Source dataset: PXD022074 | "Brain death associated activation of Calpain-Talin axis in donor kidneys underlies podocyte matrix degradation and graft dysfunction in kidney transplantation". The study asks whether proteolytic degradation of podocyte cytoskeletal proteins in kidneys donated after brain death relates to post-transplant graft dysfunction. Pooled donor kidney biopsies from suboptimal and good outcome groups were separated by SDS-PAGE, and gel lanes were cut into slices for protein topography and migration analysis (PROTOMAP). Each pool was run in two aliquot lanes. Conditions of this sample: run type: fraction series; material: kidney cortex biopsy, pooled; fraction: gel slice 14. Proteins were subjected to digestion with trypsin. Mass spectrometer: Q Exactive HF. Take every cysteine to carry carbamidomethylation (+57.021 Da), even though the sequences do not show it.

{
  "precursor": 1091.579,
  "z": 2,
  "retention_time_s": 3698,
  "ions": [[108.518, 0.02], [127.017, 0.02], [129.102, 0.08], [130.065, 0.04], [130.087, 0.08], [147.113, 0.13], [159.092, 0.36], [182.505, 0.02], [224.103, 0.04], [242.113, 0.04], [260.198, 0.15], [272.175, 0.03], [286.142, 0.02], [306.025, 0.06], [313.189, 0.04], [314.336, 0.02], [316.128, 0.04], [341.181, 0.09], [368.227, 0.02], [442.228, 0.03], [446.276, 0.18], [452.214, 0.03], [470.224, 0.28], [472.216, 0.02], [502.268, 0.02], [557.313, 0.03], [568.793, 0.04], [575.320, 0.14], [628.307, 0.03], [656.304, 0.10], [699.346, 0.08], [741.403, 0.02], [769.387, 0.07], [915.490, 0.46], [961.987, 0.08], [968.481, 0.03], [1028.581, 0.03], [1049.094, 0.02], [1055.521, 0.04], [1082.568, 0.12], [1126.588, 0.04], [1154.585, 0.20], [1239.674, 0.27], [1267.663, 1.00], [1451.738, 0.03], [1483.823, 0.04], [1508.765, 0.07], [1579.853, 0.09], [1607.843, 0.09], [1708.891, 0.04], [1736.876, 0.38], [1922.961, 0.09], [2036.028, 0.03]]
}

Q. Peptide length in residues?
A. It contains 21 residues.

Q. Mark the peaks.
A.
- 147.11: y1
- 260.20: y2
- 446.28: y3
- 575.32: y4
- 915.49: y8
- 1028.58: y9
- 1483.82: y14
- 699.35: b7
- 968.48: b10
- 1055.52: b11
- 1154.59: b12
- 1267.66: b13
- 1451.74: b15
- 1508.77: b16
- 1607.84: b17
- 1736.88: b18
- 1922.96: b19
- 961.99: b19²⁺
- 2036.03: b20
- 129.10: y1-H2O
- 130.09: y1-NH3
- 557.31: y4-H2O
- 568.79: b12-H2O²⁺
- 1126.59: a12
- 1239.67: a13
- 1579.85: a17
- 1708.89: a18
- 1082.57: precursor-H2O²⁺
- 224.10: internal-PSG-H2O
- 242.11: internal-PSG
- 286.14: internal-GVE
- 316.13: internal-EW
- 341.18: internal-PSGV
- 470.22: internal-PSGVE
- 656.30: internal-PSGVEW
- 159.09: imm. W

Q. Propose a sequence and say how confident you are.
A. [Gln->pyro-Glu]-QLSSSGRPTASVIPSGVEWIK
Confidence in the match: 0.99
Also possible: nothing close